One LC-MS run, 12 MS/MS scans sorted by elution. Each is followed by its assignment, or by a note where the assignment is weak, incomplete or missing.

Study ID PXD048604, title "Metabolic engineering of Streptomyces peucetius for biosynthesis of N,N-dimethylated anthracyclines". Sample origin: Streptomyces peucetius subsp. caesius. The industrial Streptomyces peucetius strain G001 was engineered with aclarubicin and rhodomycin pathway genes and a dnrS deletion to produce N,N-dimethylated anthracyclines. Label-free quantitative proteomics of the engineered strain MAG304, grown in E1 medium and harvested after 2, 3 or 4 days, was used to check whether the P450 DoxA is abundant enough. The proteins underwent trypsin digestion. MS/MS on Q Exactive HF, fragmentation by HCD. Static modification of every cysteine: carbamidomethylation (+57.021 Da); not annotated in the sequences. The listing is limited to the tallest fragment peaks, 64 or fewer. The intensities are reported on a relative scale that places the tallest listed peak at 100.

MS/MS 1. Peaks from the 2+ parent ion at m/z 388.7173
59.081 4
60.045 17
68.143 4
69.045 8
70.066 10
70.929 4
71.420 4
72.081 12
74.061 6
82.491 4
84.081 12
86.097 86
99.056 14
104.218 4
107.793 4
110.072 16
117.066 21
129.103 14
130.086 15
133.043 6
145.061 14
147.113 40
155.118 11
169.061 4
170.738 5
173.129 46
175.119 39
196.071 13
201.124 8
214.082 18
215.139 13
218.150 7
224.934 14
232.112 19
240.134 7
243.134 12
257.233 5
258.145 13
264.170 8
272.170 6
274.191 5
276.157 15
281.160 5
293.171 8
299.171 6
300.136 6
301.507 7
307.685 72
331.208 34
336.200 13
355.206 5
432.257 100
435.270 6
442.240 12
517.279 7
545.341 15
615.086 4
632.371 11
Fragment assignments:
ion	m/z
y1	175.12
y2	274.19
y3	331.21
y4	432.26
y5	545.34
y6	632.37
b2	145.06
y5-H2O++	264.17
y6-H2O++	307.69
b3-H2O	214.08
a2	117.07
SI-CO internal	173.13
SI internal	201.12
IT internal	215.14
TGV-H2O internal	240.13
TGV internal	258.15
immonium S	60.05
immonium V	72.08
immonium T	74.06
immonium L/I	86.10
Match: GSSITGVR - 99%
Modified residues: none
Bond coverage: 6 of 7
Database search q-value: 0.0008
Measured neutral mass: 775.420 Da
Order not shown by the fragments: G1-S2

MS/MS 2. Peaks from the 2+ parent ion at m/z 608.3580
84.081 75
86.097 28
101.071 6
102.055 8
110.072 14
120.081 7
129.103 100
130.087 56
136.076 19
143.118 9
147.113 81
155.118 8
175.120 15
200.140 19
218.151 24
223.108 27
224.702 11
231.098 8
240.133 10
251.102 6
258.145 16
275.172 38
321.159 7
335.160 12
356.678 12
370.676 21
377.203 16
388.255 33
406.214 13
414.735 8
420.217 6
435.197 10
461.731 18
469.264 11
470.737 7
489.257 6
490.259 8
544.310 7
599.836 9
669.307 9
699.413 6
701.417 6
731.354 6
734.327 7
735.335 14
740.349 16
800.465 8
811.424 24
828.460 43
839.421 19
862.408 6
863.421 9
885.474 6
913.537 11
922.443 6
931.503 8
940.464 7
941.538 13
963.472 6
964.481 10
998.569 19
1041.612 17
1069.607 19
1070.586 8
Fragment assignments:
ion	m/z
y1	147.11
y2	218.15
y3	275.17
y4	388.26
y7	701.42
y9	931.50
y10++	544.31
b6	699.41
b7	828.46
b7++	414.74
b8	941.54
b9	998.57
b10	1069.61
y1-H2O	129.10
y1-NH3	130.09
y2-H2O	200.14
y3-NH3	258.15
y10-NH3	1070.59
b7-NH3	811.42
b7-NH3++	406.21
a7	800.47
a10	1041.61
precursor-NH3++	599.84
TE internal	231.10
immonium K-NH3	84.08
immonium L/I	86.10
immonium E	102.06
Match: KRTELAELGAK - 99%
Modified residues: none
Bond coverage: 8 of 10
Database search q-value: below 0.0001
Measured neutral mass: 1214.701 Da
Order not shown by the fragments: T3-E4, L5-A6

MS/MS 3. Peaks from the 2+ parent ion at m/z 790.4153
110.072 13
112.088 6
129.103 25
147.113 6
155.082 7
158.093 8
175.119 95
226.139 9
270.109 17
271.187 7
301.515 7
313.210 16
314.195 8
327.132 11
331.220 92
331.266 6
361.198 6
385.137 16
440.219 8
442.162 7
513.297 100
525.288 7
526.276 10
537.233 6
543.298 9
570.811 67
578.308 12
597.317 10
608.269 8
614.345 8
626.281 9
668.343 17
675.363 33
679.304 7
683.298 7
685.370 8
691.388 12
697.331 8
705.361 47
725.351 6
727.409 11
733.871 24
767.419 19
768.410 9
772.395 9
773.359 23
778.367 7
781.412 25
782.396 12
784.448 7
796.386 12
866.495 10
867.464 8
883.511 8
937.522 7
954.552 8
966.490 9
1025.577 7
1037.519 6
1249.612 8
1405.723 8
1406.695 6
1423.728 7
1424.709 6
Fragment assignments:
ion	m/z
y1	175.12
y2	331.22
y4	543.30
y5	614.35
y6	685.37
y7	784.45
y8	883.51
y9	954.55
y10	1025.58
y10++	513.30
y11++	570.81
y14++	705.36
y15++	733.87
b5	440.22
b7	626.28
b9	796.39
b11	966.49
b12	1037.52
b14	1249.61
b15	1405.72
y1-NH3	158.09
y2-H2O	313.21
y2-NH3	314.20
y4-H2O	525.29
y4-NH3	526.28
y5-NH3	597.32
y6-NH3	668.34
y7-NH3	767.42
y8-NH3	866.50
y9-NH3	937.52
y15-NH3++	725.35
b6-H2O	537.23
b7-H2O	608.27
b8-H2O	679.30
b9-H2O	778.37
precursor-H2O++	781.41
GP internal	155.08
PGD internal	270.11
GPGD internal	327.13
PGDD internal	385.14
immonium R-NH3	112.09
Match: LGPGDDAAVVAAPDRR - 99%
Modified residues: none
Bond coverage: 12 of 15
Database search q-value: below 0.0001
Measured neutral mass: 1578.816 Da
Order not shown by the fragments: P3-D5, P13-D14

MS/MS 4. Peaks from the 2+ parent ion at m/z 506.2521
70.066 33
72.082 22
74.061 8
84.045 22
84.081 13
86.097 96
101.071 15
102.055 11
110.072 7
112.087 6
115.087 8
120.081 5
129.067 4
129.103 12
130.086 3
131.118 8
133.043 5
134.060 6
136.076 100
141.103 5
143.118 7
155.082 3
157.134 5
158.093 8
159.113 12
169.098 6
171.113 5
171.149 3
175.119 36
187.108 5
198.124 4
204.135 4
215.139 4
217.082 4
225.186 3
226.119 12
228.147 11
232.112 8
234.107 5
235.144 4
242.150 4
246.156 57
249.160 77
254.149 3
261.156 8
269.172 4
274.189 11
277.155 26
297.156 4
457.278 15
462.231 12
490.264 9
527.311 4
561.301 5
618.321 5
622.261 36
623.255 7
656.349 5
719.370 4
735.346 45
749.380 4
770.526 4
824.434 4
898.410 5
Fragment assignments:
ion	m/z
y1	175.12
y2	246.16
y4	462.23
y5	622.26
y6	735.35
y7	898.41
b2	277.16
y1-NH3	158.09
y2-H2O	228.15
a2	249.16
TD internal	217.08
immonium T	74.06
immonium L/I	86.10
immonium R-NH3	112.09
immonium C(cam)	133.04
immonium Y	136.08
Match: LYLCTDAR - 99%
Modified residues: only the fixed ones
Bond coverage: 6 of 7
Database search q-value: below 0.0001
Measured neutral mass: 1010.490 Da
Order not shown by the fragments: T5-D6

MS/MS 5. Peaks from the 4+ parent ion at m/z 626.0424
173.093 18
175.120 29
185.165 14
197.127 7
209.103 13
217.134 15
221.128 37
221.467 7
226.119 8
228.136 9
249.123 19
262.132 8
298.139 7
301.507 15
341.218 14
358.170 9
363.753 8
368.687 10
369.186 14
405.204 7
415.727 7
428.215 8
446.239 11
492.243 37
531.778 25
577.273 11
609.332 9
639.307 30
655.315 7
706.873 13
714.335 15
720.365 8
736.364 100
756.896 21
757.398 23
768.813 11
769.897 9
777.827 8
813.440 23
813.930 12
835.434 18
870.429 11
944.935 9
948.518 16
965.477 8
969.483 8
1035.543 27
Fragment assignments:
ion	m/z
y1	175.12
y4	492.24
y5	639.31
y6	736.36
y6++	368.69
y7	835.43
y8	948.52
y9	1035.54
y18++	944.94
b2	173.09
b3-H2O	226.12
b6-H2O++	298.14
VP internal	197.13
HA internal	209.10
Match: ATATMHAAADDESGHSLVPFSTER - 90%
Modified residues: none
Bond coverage: 9 of 23
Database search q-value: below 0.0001
Measured neutral mass: 2500.140 Da
Order not shown by the fragments: A1-T2, A3-H6, A7-H15, S21-E23
Likely interfering peptide: LVQVKDGAVVGVHMVGDR (3+, m/z 627.01): b3 341.22, y4 446.24, y6 714.34, y8 870.43

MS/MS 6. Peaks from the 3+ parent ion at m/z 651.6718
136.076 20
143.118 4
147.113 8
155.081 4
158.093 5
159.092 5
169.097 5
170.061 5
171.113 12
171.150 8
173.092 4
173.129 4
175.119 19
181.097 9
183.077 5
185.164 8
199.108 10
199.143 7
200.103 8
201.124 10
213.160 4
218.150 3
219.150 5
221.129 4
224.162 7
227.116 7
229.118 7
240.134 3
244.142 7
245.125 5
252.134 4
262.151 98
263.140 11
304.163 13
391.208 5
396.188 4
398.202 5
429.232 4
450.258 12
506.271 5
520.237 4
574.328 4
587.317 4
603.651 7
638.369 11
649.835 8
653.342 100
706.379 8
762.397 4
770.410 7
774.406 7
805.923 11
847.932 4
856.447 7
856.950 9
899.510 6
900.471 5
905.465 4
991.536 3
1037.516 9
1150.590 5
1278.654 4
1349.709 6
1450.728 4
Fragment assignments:
ion	m/z
y1	175.12
y2	262.15
y5	587.32
y8	899.51
y8++	450.26
y11++	649.84
y12++	706.38
y13++	770.41
y14++	805.92
y15++	856.45
y16+++	603.65
y1-NH3	158.09
y2-H2O	244.14
y2-NH3	245.13
y15-NH3++	847.93
b5-H2O	396.19
PTAQ internal	398.20
y15++ iso1	856.95
Match: GSPTAQLHFDGVRIPDSR - 99%
Modified residues: none
Bond coverage: 10 of 17
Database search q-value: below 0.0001
Measured neutral mass: 1951.994 Da
Order not shown by the fragments: G1-S2, H8-D10, G11-R13, I14-D16

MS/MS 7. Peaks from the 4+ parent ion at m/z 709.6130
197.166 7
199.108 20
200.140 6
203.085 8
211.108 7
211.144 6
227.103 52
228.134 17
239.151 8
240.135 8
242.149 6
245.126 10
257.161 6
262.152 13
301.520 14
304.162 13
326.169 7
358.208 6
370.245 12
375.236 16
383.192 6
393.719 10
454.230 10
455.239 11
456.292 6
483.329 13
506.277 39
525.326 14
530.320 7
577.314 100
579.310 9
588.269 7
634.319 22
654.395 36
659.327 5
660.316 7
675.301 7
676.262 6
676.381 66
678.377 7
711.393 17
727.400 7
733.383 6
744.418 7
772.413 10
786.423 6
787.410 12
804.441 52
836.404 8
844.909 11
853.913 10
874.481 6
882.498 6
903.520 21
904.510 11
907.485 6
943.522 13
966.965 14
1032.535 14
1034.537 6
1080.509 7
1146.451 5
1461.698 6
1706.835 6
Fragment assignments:
ion	m/z
y2	262.15
y3	375.24
y4	506.28
y5	577.31
y6	676.38
y7	804.44
y8	903.52
b2	257.16
b3	370.25
b4	483.33
b6	727.40
b9	1032.54
b16	1706.84
b16++	853.91
b18++	966.97
y2-NH3	245.13
y3-NH3	358.21
y7-H2O	786.42
y7-NH3	787.41
y7-H2O++	393.72
b2-H2O	239.15
b2-NH3	240.14
b16-H2O++	844.91
PE-CO internal	199.11
VQ-CO internal	200.14
AM internal	203.09
PE internal	227.10
VQ internal	228.13
QI internal	242.15
PEVQ internal	454.23
Match: KQIIDEFGTKEGDTGSPEVQVAMLSR - 99%
Modified residues: none
Bond coverage: 13 of 25
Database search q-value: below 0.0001
Measured neutral mass: 2834.423 Da
Order not shown by the fragments: K1-Q2, D5-E6, F7-T9, K10-S16, P17-E18, S25-R26

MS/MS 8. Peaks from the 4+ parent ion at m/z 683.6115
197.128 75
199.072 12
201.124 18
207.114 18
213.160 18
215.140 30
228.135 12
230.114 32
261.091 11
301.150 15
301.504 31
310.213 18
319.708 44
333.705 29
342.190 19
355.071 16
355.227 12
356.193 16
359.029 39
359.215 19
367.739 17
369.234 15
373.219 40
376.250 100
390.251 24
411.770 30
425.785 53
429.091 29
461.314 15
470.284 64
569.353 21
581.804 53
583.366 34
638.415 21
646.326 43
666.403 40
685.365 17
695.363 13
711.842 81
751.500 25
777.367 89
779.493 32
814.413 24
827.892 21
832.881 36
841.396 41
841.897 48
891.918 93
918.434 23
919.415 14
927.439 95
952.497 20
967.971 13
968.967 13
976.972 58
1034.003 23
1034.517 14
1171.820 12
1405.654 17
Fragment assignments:
ion	m/z
y3	373.22
y10++	581.80
y11++	646.33
y12++	711.84
y13++	777.37
y14++	841.40
y15++	891.92
y16++	927.44
y17++	976.97
b3	342.19
b4	470.28
b6	666.40
b6++	333.71
b7	779.49
b7++	390.25
y3-NH3	356.19
y7-NH3	814.41
y12-NH3	1405.65
y14-NH3++	832.88
y16-H2O++	918.43
y17-H2O++	967.97
a6	638.42
a7	751.50
PV internal	197.13
VI internal	213.16
IT internal	215.14
TQ internal	230.11
ME internal	261.09
ATQ internal	301.15
PVI internal	310.21
y14++ iso1	841.90
Match: RNAKPVIVATQMMESMITNSRPTR - 99%
Modified residues: none
Bond coverage: 12 of 23
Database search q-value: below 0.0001
Measured neutral mass: 2730.417 Da
Order not shown by the fragments: R1-A3, P5-V6, S15-R21, P22-R24

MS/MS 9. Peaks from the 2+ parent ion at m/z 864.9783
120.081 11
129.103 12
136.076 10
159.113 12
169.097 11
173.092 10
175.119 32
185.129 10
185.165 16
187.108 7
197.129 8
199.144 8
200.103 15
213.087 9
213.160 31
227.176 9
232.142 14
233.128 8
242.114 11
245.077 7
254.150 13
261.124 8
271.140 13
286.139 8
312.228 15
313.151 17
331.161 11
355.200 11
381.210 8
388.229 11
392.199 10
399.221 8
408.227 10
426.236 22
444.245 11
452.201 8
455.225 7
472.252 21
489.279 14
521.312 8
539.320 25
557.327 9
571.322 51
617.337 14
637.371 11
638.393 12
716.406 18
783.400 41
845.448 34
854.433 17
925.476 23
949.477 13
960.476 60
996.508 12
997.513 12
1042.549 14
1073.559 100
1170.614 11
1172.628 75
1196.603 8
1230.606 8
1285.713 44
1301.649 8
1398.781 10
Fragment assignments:
ion	m/z
y1	175.12
y2	232.14
y4	388.23
y5	489.28
y6	617.34
y7	716.41
y8	845.45
y9	960.48
y10	1073.56
y11	1172.63
y12	1285.71
b2	173.09
b4	331.16
b5	444.25
b6	557.33
y5-NH3	472.25
b4-H2O	313.15
b5-H2O	426.24
b6-H2O	539.32
b7-H2O	638.39
LV-CO internal	185.17
LV internal	213.16
LL internal	227.18
DE internal	245.08
Match: ATGTLLVLDEVQTGVGR - 99%
Modified residues: none
Bond coverage: 13 of 16
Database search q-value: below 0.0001
Measured neutral mass: 1727.942 Da
Order not shown by the fragments: A1-T2, G3-T4, G14-V15

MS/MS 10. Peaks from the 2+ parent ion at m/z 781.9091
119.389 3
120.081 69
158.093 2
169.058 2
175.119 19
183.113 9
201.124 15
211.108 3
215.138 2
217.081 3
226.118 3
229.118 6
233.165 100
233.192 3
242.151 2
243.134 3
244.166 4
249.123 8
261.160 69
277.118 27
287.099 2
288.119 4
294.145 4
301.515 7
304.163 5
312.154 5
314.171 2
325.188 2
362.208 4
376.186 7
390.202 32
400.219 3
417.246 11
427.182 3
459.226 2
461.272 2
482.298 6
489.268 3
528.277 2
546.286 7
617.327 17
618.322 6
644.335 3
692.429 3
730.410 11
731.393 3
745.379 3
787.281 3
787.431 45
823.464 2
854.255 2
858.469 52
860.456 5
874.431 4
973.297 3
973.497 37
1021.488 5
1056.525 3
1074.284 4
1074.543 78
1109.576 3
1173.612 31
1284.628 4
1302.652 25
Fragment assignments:
ion	m/z
y1	175.12
y2	304.16
y3	417.25
y4	546.29
y5	617.33
y6	730.41
y7	787.43
y8	858.47
y9	973.50
y10	1074.54
y11	1173.61
y12	1302.65
b2	261.16
b3	390.20
b4	489.27
y1-NH3	158.09
y3-NH3	400.22
y4-H2O	528.28
y10-H2O	1056.53
a2	233.17
a3	362.21
VT-H2O internal	183.11
VT internal	201.12
EV-H2O internal	211.11
EL-CO internal	215.14
TD internal	217.08
EV internal	229.12
AGL internal	242.15
EL internal	243.13
FE-CO internal	249.12
FE internal	277.12
TDA internal	288.12
LAE internal	314.17
FEV internal	376.19
immonium F	120.08
Match: LFEVTDAGLAELER - 99%
Modified residues: none
Bond coverage: 12 of 13
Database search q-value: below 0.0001
Measured neutral mass: 1561.804 Da
Order not shown by the fragments: L1-F2

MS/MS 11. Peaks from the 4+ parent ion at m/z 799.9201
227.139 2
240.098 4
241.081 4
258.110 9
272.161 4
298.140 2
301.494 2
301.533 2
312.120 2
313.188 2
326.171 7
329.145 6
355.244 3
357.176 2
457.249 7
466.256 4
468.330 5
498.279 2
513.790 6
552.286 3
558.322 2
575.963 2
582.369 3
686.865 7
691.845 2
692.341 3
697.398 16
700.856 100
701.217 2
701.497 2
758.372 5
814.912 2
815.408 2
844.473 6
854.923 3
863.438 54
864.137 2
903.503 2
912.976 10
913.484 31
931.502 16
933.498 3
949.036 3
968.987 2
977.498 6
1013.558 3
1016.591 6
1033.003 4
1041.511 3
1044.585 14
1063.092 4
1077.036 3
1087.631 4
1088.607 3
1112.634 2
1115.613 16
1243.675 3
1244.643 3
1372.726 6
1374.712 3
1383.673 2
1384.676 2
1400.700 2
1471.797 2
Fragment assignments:
ion	m/z
y10++	552.29
y13	1400.70
y13++	700.86
y14++	758.37
y15++	814.91
y16++	863.44
y16+++	575.96
y17++	912.98
y18++	977.50
y19++	1041.51
y20++	1077.04
b3	355.24
b4	468.33
b5	582.37
b6	697.40
b7	844.47
b8	931.50
b8++	466.26
b9	1044.59
b10	1115.61
b10++	558.32
b11	1243.68
b12	1372.73
b12++	686.87
b13	1471.80
y4-NH3	498.28
y13-NH3	1383.67
y13-H2O++	691.85
y13-NH3++	692.34
y16-NH3++	854.92
y18-NH3++	968.99
y19-NH3++	1033.00
b8-H2O	913.48
b8-H2O++	457.25
b9-H2O++	513.79
a8	903.50
a9	1016.59
a10	1087.63
QE-H2O internal	240.10
QE internal	258.11
SLA internal	272.16
PAE internal	298.14
LAQ internal	313.19
EVP internal	326.17
AQE internal	329.15
QEV internal	357.18
y15++ iso1	815.41
y13-NH3 iso1	1384.68
Match: RVVLNDFSLAQEVPLDPAEAQAGFNPSRR - 99%
Modified residues: none
Bond coverage: 15 of 28
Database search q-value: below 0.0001
Measured neutral mass: 3195.651 Da
Order not shown by the fragments: R1-V3, P17-E19, A20-R29

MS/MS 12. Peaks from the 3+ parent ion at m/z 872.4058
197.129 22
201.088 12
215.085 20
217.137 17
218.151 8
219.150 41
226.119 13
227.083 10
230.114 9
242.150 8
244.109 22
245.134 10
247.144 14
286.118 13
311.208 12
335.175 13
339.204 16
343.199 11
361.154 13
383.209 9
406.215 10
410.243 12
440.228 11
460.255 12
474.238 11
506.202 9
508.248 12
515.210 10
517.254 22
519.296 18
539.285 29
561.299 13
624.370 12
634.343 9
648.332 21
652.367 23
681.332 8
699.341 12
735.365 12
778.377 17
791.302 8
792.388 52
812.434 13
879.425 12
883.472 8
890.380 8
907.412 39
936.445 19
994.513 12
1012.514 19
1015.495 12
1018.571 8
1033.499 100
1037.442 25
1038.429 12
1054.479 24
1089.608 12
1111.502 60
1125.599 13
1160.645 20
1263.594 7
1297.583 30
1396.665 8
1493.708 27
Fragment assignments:
ion	m/z
y3	335.18
y4	406.22
y5	519.30
y8	778.38
y9	879.43
y10	936.45
y11	1033.50
y11++	517.25
y13	1263.59
b2	247.14
b9	1037.44
y11-H2O	1015.50
y11-H2O++	508.25
a2	219.15
LAG internal	242.15
PGTGSD internal	515.21
Match: FVSGEEMWALAMTEPGTGSDLAGMK - 65%; FVSGEEMWAIAMTEPGTGSDLAGMK - 25%
Measured neutral mass: 2614.196 Da